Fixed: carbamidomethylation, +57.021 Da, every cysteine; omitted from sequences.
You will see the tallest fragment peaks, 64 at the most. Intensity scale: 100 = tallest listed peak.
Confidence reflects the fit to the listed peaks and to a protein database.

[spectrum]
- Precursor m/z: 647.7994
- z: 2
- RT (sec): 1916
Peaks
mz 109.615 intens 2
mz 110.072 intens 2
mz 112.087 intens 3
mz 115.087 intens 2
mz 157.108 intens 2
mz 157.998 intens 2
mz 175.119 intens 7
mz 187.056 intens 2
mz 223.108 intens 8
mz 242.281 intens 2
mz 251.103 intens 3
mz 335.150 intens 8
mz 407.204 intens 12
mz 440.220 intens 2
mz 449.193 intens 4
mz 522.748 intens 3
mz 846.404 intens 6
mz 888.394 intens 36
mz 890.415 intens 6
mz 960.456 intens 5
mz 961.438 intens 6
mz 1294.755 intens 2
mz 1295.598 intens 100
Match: SYRPNVENCR
Est. probability: 99%
Not ruled out: nothing close
PTMs: only the fixed ones
Calculated mass: 1293.5884 Da
Mass error: -3.2 ppm
Share of listed intensity explained: 42%
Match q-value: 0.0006
Protein's organism: Drosophila melanogaster
Order not shown by the fragments: S1-Y2, P4-E7
Peak labels: immonium R-NH3 112.087, y1-H2O 157.108, y1 175.119, a2 223.108, b2 251.103, y2 335.150, b3 407.204, y3 449.193, b7 846.404, y7 888.394, b8 960.456

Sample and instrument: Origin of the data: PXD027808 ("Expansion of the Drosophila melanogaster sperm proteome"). The sample was sourced from Drosophila melanogaster. Conditions of this sample: strain: w1118; material: sperm from seminal vesicles; time: 7 days old; medium: cornmeal medium. Proteins were proteolysed with trypsin. Recorded on Q Exactive.